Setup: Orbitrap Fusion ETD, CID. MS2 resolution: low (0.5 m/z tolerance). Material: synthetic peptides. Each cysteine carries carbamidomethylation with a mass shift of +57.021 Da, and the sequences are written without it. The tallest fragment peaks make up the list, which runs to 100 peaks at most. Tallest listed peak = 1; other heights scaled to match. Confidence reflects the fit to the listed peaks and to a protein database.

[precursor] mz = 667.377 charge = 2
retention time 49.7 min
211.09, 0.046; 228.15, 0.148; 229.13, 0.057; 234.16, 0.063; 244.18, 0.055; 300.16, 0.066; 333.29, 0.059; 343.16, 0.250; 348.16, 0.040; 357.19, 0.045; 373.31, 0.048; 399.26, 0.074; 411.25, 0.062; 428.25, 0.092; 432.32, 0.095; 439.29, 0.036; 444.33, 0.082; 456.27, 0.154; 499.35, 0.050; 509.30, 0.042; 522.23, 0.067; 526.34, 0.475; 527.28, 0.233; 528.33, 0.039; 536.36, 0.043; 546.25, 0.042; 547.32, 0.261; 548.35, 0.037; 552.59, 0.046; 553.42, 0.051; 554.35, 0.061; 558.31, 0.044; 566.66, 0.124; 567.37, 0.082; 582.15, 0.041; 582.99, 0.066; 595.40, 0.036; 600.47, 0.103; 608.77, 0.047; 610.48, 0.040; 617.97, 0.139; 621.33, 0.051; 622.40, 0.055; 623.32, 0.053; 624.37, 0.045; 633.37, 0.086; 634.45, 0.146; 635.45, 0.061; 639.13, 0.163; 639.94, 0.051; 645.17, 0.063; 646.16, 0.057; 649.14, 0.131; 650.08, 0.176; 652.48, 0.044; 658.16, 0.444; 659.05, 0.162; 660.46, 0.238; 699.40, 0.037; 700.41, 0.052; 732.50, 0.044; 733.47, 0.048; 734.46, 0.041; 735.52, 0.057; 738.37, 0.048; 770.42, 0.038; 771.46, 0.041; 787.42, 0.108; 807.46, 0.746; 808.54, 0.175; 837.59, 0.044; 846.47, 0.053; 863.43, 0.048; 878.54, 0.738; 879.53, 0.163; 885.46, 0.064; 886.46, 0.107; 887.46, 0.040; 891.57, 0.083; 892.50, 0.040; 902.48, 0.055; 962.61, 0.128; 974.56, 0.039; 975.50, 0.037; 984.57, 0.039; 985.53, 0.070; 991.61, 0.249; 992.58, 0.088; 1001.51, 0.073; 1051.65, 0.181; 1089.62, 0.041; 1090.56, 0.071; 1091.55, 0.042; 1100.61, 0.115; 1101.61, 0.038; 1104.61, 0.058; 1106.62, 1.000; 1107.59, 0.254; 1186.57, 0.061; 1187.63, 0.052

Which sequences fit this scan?
VQDLAFLDVVSK - 0.99

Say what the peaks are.
211.09 b2-NH3
228.15 b2
234.16 y2
333.29 y3
343.16 b3
428.25 a4
432.32 y4
439.29 b4-NH3
456.27 b4
499.35 a5
509.30 b5-H2O
527.28 b5
528.33 b5 iso1
547.32 y5
548.35 y5 iso1
617.97 y11^2
658.16 p-H2O^2
660.46 y6
770.42 b7-NH3
787.42 b7
807.46 y7
808.54 y7 iso1
878.54 y8
879.53 y8 iso1
885.46 b8-NH3
902.48 b8
974.56 y9-NH3
984.57 b9-NH3
991.61 y9
992.58 y9 iso1
1001.51 b9
1089.62 y10-NH3
1100.61 b10
1101.61 b10 iso1
1106.62 y10
1107.59 y10 iso1